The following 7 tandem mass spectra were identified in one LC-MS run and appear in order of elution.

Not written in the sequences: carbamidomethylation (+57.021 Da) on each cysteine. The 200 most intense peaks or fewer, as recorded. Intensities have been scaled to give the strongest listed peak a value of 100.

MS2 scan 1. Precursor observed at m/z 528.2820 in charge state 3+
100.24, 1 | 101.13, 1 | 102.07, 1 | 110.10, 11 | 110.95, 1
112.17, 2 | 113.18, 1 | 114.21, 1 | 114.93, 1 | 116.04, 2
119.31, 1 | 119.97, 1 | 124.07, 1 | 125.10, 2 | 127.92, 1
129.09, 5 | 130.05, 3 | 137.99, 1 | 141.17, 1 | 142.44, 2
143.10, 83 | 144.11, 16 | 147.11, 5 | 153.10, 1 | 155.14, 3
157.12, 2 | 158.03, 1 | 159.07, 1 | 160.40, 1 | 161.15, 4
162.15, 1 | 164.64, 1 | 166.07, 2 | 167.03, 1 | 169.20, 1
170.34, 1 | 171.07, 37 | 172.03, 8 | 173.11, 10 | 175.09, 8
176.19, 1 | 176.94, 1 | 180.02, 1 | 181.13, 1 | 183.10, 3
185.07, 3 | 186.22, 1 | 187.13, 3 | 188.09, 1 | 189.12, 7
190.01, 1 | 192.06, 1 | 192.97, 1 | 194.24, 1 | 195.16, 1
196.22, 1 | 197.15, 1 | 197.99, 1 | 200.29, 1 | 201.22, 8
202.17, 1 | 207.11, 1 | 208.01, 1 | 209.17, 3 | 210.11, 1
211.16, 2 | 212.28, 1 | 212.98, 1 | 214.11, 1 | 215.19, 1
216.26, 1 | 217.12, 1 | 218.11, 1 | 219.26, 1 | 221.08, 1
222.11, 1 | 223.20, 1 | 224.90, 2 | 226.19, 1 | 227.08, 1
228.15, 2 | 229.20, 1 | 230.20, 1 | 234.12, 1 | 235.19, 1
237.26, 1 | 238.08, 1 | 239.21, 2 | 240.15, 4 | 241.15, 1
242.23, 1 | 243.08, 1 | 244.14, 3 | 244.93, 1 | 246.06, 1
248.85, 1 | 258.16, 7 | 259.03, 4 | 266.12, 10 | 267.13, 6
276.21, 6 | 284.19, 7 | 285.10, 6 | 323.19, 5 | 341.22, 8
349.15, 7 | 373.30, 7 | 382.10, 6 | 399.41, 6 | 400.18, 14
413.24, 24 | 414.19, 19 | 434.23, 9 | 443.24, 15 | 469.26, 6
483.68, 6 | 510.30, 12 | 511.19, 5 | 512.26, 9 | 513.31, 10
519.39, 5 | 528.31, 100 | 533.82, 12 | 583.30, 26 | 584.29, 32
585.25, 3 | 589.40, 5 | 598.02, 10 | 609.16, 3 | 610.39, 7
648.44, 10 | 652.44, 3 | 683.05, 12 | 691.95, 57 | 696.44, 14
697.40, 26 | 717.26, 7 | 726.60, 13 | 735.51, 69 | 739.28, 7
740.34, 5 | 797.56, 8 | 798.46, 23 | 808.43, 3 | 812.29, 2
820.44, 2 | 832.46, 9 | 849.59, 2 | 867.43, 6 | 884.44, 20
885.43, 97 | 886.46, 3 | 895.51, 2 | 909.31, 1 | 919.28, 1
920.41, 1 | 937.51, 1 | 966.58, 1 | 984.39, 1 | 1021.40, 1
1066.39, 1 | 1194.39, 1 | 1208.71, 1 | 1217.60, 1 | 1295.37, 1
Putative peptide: LSSTQEEVHQLRR - 0.99
Modified residues: none
Theoretical neutral mass: 1581.8223 Da
Assigned peaks:
H immonium 110.10
a2 173.11
y1 175.09
b2-H2O 183.10
b2 201.22
y7(2+) 469.26
y8(2+) 533.82
y9(2+) 598.02
y10(2+) 648.44
y11-H2O(2+) 683.05
y11(2+) 691.95
y12-H2O(2+) 726.60
y12(2+) 735.51
y6 808.43

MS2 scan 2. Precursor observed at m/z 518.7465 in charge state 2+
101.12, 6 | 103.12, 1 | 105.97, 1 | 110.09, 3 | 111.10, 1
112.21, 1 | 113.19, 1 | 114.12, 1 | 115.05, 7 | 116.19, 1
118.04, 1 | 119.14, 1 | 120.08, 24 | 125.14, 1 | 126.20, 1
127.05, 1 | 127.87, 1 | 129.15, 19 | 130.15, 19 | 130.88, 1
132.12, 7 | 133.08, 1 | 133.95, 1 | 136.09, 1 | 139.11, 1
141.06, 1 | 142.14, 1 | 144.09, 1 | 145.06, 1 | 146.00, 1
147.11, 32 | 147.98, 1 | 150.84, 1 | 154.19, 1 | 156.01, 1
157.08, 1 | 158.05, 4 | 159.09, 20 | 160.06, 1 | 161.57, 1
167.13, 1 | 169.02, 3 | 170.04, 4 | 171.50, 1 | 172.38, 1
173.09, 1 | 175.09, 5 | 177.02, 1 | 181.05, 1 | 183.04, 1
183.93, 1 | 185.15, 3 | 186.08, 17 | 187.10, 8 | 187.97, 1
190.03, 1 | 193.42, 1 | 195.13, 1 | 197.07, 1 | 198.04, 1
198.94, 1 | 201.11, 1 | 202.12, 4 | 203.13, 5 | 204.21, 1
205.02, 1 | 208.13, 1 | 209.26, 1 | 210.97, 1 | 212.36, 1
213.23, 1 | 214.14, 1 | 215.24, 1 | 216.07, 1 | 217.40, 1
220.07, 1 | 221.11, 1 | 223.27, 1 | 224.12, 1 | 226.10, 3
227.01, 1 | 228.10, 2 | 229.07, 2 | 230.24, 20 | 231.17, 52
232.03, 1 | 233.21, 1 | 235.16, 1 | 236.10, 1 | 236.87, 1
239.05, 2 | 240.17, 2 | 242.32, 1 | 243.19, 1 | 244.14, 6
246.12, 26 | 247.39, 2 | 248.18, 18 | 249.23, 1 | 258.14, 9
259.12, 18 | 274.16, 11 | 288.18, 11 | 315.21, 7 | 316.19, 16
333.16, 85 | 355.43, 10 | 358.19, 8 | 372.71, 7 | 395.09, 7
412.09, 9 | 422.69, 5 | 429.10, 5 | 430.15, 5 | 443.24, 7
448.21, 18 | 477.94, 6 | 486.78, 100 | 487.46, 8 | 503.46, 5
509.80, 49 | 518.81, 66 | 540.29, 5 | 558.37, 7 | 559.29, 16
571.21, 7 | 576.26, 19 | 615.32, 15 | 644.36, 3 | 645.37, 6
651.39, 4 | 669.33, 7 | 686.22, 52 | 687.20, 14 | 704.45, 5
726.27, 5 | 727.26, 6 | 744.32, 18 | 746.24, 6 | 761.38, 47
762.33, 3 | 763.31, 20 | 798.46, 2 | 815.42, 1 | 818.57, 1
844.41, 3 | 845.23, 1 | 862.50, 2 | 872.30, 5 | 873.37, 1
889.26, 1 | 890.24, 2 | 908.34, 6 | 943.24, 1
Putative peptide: QFGQQDWK - 0.99
Modified residues: none
Theoretical neutral mass: 1035.4774 Da
Assigned peaks:
a1 101.12
F immonium 120.08
y1-H2O 129.15
y1-NH3 130.15
y1 147.11
W immonium 159.09
a2 248.18
b2-H2O 258.14
b2-NH3 259.12
y2-NH3 or b3-NH3 316.19
y2 or b3 333.16
b4-H2O 443.24
y3 448.21
p-H2O(2+) 509.80
y4-NH3 559.29
b5-H2O 571.21
y4 576.26
b6-H2O 686.22
b6-H2O+i 687.20
y6-NH3 744.32
y6 761.38
y6+i 762.33
b7-H2O 872.30
y7 908.34

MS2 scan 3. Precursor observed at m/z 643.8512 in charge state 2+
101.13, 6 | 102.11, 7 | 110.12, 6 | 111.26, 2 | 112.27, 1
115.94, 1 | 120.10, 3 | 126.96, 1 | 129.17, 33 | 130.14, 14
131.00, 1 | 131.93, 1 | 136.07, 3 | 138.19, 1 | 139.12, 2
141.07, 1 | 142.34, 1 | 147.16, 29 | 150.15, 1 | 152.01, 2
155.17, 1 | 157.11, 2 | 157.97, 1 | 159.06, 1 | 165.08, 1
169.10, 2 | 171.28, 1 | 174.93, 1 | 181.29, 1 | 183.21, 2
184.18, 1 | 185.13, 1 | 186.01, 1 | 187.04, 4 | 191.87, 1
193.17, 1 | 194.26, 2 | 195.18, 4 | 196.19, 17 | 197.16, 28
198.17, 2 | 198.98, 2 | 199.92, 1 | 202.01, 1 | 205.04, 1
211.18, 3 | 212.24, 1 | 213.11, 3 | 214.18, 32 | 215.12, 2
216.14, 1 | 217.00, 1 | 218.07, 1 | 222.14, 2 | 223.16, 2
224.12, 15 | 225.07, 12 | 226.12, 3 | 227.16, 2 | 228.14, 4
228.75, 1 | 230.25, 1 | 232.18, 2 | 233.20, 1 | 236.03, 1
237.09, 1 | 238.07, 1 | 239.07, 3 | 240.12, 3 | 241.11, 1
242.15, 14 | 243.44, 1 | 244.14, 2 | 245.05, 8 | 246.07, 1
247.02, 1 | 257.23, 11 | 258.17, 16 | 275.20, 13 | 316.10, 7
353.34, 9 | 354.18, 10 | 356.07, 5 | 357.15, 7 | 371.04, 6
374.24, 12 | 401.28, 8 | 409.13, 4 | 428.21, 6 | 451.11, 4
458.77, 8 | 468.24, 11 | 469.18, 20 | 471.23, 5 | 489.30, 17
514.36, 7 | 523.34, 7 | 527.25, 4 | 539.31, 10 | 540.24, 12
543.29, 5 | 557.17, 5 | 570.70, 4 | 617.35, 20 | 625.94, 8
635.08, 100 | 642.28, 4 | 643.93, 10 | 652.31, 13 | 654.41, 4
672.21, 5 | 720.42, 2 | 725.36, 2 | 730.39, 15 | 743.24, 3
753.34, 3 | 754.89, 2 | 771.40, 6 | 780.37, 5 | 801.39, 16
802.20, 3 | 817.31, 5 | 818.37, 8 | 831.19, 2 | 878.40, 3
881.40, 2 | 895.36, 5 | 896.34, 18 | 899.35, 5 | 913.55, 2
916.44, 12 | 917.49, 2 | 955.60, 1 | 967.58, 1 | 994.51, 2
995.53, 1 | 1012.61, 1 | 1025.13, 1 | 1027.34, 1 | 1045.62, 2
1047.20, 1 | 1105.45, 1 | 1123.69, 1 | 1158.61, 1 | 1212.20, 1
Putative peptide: QLEDALKDVQK - 0.99
Modified residues: none
Theoretical neutral mass: 1285.6878 Da
Assigned peaks:
a1 101.13
y1-H2O 129.17
y1 147.16
a2 214.18
b2-H2O 224.12
b2 242.15
y2-H2O 257.23
y2-NH3 258.17
y2 275.20
b3-NH3 354.18
y3 374.24
y7(2+) 401.28
y8(2+) 458.77
b4-H2O 468.24
b4-NH3 469.18
y4-H2O 471.23
y4 489.30
y9(2+) 523.34
b5-H2O 539.31
b5-NH3 540.24
b5 557.17
y5 617.35
p-H2O(2+) 635.08
b6-H2O 652.31
y6 730.39
b7-H2O 780.37
y7 801.39
y7+i 802.20
b8-H2O 895.36
b8 913.55
y8 916.44
y8+i 917.49

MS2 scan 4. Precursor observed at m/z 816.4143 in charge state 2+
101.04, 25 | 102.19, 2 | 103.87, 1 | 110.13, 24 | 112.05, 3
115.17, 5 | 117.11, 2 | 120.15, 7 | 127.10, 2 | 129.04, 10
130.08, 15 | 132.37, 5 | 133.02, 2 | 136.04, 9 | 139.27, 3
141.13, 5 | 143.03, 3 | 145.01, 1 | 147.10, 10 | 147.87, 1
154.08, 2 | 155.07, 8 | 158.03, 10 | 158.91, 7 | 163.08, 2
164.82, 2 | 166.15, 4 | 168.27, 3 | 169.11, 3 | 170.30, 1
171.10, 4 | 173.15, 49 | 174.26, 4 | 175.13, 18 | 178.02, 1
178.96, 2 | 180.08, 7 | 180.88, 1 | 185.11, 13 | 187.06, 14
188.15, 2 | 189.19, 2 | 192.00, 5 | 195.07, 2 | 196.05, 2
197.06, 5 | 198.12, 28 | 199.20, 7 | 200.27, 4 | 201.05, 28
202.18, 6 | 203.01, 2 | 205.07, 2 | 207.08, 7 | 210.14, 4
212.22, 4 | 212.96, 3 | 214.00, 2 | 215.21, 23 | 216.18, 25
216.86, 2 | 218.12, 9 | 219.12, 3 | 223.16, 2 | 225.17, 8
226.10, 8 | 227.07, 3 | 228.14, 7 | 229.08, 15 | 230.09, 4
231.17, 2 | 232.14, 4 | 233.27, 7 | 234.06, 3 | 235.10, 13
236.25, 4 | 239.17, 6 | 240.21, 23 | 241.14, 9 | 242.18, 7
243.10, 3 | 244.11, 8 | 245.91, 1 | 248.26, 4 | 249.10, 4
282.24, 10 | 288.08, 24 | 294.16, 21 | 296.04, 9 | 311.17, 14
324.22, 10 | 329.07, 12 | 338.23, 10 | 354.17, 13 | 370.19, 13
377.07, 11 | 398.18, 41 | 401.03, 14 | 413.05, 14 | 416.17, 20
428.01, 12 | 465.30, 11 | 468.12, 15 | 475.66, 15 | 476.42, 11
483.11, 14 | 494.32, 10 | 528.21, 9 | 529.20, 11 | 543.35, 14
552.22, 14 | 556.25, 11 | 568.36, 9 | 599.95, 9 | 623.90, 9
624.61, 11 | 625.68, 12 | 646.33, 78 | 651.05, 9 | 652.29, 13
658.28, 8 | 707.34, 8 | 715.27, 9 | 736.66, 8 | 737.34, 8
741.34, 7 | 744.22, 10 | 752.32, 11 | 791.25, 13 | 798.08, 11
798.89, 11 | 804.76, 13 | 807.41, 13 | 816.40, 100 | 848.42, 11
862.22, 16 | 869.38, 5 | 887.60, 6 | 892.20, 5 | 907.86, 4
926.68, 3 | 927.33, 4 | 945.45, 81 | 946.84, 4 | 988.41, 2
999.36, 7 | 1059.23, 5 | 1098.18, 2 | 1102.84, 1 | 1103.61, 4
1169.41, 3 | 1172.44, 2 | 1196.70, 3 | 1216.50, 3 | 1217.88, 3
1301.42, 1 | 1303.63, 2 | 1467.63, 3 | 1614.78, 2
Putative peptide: SLQSLGTPSDTQELR - 0.99
Modified residues: none
Theoretical neutral mass: 1630.8162 Da
Assigned peaks:
y1-NH3 158.03
a2 173.15
y1 175.13
b2 201.05
y2 288.08
b3-H2O 311.17
b3 329.07
b4-H2O 398.18
b4 416.17
y4-NH3 528.21
b5 529.20
y10(2+) 552.22
b6-H2O 568.36
y5 646.33
y12(2+) 652.29
p-H2O(2+) 807.41
y7 848.42
y8-H2O 927.33
y8 945.45
y10 1103.61
y11 1216.50
y12 1303.63

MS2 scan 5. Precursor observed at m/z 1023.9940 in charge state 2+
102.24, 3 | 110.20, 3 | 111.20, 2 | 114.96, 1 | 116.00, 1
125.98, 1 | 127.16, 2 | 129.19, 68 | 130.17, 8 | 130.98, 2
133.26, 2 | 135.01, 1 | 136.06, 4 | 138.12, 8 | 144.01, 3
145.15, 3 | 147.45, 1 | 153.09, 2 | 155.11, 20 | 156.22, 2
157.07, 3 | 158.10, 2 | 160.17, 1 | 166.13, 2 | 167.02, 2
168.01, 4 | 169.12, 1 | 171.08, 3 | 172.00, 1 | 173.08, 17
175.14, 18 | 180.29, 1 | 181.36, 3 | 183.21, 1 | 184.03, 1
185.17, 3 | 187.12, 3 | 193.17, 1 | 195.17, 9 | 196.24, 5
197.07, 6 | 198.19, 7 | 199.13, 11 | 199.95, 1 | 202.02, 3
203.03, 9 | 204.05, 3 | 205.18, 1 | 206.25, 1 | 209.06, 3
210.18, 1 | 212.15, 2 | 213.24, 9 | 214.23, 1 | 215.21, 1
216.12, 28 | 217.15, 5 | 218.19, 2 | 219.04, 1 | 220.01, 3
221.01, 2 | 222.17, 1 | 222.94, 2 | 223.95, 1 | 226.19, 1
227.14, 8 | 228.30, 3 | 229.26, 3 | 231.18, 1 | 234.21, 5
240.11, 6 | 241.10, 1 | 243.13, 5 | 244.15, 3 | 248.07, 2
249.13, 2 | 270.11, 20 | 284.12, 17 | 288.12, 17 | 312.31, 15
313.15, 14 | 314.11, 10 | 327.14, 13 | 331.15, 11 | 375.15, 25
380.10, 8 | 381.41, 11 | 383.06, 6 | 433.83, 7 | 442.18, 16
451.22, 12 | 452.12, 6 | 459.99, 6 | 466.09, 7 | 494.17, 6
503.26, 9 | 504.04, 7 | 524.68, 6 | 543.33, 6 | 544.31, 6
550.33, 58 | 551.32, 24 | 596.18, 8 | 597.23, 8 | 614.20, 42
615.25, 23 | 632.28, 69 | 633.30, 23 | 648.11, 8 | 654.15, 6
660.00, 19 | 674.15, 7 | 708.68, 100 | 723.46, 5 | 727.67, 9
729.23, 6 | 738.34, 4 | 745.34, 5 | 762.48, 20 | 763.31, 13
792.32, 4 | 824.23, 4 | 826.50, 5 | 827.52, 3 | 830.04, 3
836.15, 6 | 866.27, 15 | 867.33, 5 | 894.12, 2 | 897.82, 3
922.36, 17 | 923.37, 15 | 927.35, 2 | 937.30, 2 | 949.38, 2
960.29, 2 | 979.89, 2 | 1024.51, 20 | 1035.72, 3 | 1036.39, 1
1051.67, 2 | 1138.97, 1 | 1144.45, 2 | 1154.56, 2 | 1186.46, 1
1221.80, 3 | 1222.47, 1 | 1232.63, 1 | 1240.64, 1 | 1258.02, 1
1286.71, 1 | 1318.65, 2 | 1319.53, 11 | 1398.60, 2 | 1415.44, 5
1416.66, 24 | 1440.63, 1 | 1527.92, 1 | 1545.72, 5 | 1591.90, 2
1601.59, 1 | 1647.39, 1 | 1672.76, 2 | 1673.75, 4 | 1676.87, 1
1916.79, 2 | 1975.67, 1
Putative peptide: ATDSKEPPGELCPDVLYR - 0.99
Modified residues: only the fixed ones
Theoretical neutral mass: 2045.9728 Da
Assigned peaks:
Y immonium 136.06
a2 145.15
b2-H2O 155.11
y1-H2O 157.07
b2 173.08
y1 175.14
b3-H2O 270.11
b3 288.12
b4 375.15
b9(2+) 442.18
y3 451.22
b5 503.26
y4 550.33
y4+i 551.32
b6-H2O 614.20
b6 632.28
b6+i 633.30
y11(2+) 660.00
y12(2+) 708.68
b7 729.23
y6-NH3 745.34
y6 762.48
y6+i 763.31
b8 826.50
b8+i 827.52
y7 922.36
y12-NH3 1398.60
y14 1672.76

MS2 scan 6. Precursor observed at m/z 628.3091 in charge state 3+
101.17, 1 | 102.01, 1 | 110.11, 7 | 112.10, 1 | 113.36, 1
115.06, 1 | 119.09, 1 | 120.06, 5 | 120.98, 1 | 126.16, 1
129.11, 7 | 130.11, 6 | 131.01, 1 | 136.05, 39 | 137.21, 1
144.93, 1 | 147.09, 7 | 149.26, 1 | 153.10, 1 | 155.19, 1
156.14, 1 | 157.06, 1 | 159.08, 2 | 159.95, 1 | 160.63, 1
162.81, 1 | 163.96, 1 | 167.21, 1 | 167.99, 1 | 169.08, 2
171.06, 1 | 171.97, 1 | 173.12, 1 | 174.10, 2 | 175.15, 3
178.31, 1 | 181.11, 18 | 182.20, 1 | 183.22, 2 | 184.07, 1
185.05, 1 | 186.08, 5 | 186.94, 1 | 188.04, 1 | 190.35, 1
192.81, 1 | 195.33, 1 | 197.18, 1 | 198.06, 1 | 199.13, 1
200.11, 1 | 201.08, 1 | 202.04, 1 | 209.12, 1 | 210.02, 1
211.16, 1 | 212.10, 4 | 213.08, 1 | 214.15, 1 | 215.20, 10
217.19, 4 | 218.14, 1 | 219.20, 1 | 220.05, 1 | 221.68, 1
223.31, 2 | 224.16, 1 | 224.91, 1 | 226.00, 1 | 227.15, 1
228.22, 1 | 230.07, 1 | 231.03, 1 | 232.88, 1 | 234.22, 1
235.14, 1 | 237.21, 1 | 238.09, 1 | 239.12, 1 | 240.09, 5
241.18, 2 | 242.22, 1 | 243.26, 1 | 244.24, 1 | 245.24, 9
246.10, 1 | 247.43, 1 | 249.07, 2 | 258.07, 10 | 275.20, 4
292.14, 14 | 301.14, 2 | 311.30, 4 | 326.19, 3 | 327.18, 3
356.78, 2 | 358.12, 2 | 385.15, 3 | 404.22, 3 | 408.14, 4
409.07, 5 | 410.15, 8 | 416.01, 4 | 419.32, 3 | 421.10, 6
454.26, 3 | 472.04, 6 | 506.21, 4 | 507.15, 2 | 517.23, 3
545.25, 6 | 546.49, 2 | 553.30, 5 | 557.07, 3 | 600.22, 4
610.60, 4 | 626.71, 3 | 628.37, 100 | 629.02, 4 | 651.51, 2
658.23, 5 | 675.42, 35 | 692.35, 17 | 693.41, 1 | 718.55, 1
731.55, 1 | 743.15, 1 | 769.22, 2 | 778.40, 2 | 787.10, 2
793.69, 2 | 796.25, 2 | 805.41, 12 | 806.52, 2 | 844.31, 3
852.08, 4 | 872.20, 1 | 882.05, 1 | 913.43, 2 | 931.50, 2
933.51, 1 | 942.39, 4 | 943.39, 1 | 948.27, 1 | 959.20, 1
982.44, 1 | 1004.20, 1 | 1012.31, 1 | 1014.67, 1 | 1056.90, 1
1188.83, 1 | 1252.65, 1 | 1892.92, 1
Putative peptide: YQEIPFYHIWSGSQK - 0.99
Modified residues: none
Theoretical neutral mass: 1881.9050 Da
Assigned peaks:
H immonium 110.11
F immonium 120.06
y1-H2O 129.11
Y immonium 136.05
y1 147.09
W immonium 159.08
y2-NH3 258.07
y2 275.20
b2 292.14
b3-NH3 404.22
y4 419.32
b3 421.10
y8(2+) 472.04
y5 506.21
b4-NH3 517.23
y9(2+) 553.30
y11(2+) 675.42
y6 692.35
y6+i 693.41
b6 778.40
y7 805.41
y7+i 806.52
y8 942.39
y8+i 943.39

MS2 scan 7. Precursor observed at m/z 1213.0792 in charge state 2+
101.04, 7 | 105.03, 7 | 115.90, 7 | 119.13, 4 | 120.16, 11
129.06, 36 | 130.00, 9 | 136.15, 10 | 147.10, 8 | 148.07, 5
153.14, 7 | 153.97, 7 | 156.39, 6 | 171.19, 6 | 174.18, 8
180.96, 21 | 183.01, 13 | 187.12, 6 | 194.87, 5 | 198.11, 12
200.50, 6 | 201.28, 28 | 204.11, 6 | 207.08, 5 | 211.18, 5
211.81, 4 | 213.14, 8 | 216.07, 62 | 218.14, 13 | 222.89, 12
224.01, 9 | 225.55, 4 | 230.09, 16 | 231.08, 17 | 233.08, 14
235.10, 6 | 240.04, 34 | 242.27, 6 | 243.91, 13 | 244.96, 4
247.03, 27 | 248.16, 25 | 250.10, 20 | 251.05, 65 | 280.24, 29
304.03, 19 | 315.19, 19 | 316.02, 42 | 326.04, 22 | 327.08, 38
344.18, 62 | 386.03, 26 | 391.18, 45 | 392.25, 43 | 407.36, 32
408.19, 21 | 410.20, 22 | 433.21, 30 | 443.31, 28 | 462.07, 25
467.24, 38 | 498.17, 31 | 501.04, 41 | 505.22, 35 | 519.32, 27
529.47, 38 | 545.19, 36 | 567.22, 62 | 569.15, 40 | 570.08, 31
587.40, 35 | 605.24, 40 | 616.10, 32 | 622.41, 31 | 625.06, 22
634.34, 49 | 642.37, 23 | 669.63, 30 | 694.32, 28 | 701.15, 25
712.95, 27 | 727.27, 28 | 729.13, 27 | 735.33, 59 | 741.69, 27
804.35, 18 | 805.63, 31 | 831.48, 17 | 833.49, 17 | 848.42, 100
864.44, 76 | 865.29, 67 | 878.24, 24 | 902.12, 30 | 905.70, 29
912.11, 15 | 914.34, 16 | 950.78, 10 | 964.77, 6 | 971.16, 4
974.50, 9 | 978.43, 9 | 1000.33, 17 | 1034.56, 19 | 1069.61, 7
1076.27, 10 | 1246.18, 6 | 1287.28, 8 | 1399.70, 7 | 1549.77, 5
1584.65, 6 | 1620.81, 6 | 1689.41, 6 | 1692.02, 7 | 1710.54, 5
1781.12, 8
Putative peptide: SQQFDQAADAELSWITETEKK - 0.99
Modified residues: none
Theoretical neutral mass: 2424.1445 Da
Assigned peaks:
F immonium 120.16
y1-H2O 129.06
y1 147.10
b2-H2O 198.11
b2 216.07
a3 316.02
b3-H2O 326.04
b3-NH3 327.08
b3 344.18
y4 505.22
y5 634.34
y6 735.33
y7-NH3 831.48
y7 848.42
b9-NH3 974.50
y8 1034.56
y13 1549.77
y14 1620.81

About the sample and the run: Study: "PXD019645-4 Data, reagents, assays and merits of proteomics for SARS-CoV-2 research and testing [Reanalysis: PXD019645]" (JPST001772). Spectral libraries for DIA and PRM assays of viral proteins were also generated. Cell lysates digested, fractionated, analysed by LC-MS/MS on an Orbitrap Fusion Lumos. Proteolysis: trypsin. For these measurements the instrument was Orbitrap Fusion Lumos. Low-resolution MS/MS; allow 0.5 m/z on fragment masses.